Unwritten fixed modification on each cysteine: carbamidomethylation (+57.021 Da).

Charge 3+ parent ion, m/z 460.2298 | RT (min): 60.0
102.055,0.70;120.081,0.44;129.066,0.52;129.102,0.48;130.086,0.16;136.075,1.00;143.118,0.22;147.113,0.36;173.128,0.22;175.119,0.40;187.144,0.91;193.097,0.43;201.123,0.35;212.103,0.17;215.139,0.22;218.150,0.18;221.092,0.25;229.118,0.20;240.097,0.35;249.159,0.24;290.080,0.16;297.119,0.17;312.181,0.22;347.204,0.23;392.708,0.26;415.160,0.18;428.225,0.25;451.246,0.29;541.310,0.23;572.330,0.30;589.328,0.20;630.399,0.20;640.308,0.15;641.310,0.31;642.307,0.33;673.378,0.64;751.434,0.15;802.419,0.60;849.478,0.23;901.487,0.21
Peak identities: [(136.08, "immonium Y"), (187.14, "int(TI-CO)"), (102.06, "a1"), (673.38, "y5"), (802.42, "y6"), (120.08, "immonium F"), (193.10, "int(GY-CO)"), (175.12, "y1"), (240.10, "b2-H2O"), (201.12, "int(VE-CO)"), (572.33, "y4"), (451.25, "y7++"), (392.71, "y6-H2O++"), (221.09, "int(GY)"), (215.14, "int(TI)"), (312.18, "y2"), (901.49, "y7"), (229.12, "int(VE)"), (297.12, "b3-H2O")]
Best hit: EQGYVETIFHR
Assignment confidence: 99%
Other possibilities: -
Mods: none
Calculated monoisotopic mass: 1377.6677 Da
Mass error: -0.1 ppm
Share of listed intensity explained: 61%
Bond coverage: 6 of 10
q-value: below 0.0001
Protein's organism: Bacteroides intestinalis
Order not shown by the fragments: E1-Y4, I8-F9

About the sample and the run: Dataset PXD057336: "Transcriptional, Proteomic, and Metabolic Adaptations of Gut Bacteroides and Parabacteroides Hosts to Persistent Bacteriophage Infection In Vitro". Digestion protease: trypsin. Run on Orbitrap Exploris 480, fragmented with HCD.